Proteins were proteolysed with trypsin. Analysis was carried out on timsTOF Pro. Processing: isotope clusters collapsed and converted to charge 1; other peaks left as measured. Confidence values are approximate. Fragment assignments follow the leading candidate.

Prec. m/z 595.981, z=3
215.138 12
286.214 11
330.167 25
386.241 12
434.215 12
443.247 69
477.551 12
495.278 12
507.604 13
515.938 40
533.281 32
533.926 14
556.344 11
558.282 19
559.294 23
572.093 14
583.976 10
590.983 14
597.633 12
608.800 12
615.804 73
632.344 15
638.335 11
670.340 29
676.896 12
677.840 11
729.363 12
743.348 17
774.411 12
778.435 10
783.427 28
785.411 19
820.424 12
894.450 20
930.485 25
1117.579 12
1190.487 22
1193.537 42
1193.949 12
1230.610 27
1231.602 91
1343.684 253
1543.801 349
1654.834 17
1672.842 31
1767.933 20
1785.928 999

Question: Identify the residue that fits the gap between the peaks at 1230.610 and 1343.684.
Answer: It works out to 113.074, which fits leucine or isoleucine (L/I) (residue mass 113.084).

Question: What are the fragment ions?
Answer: 434.215 -> y3 | 533.281 -> y4 | 670.340 -> y5 | 783.427 -> y6 | 930.485 -> y7 | 1230.610 -> y10 | 615.804 -> y10²⁺ | 1343.684 -> y11 | 1543.801 -> y12 | 1672.842 -> y13 | 558.282 -> y13³⁺ | 443.247 -> b3 | 556.344 -> b4 | 785.411 -> b6 | 1654.834 -> y13-H2O | 215.138 -> a2 | 1785.928 -> prec

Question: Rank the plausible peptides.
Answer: LEK(lac)INDAFLHVMQR 90%